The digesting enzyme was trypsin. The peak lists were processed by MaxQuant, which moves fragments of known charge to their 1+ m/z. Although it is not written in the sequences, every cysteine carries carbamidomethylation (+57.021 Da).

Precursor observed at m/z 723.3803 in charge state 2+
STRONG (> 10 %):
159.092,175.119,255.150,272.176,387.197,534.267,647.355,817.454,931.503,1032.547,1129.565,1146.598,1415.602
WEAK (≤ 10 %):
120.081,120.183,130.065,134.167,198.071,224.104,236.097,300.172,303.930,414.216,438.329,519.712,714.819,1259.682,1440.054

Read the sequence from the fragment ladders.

The neutral mass of the precursor (m/z 723.3803, 2+) is 1444.746 Da.

The y series goes from the C-terminus, and its starting value is water plus a proton (19.018):
y1 175.119: +156.101 = R
y3 387.197: +212.078 = a gap that may be D + P (this step gives no order)
y4 534.267: +147.070 = F
y5 647.355: +113.088 = L/I
y7 817.454: +170.099 = a gap that may be A + V, or G + L/I (this step gives no order)
y8 931.503: +114.049 = N
y9 1032.547: +101.044 = T
y10 1146.598: +114.051 = N
y11 1259.682: +113.084 = L/I
Between the last y ion and the whole peptide (MH+): 186.07 = W

Start at 1.007 (a proton) and follow the b series from the N-terminus:
b2 300.172: +299.165 = a gap that may be L/I + W (this step gives no order)
b3 414.216: +114.044 = N

These singly charged ions give only part of the sequence: WLNTN[170.099]LF[212.078]R. Each L may be isoleucine.

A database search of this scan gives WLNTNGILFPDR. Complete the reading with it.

- GI: calculated 170.106, observed 170.099
- PD: calculated 212.080, observed 212.078
The peptide's calculated mass is 1444.746 Da.

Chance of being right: 0.98
Fragment ions: 175.119 [y1], 387.197 [y3], 534.267 [y4], 647.355 [y5], 817.454 [y7], 931.503 [y8], 1032.547 [y9], 1146.598 [y10], 1259.682 [y11], 300.172 [b2], 414.216 [b3], 1129.565 [y10-NH3], 272.176 [a2], 120.081 [imm F], 159.092 [imm W]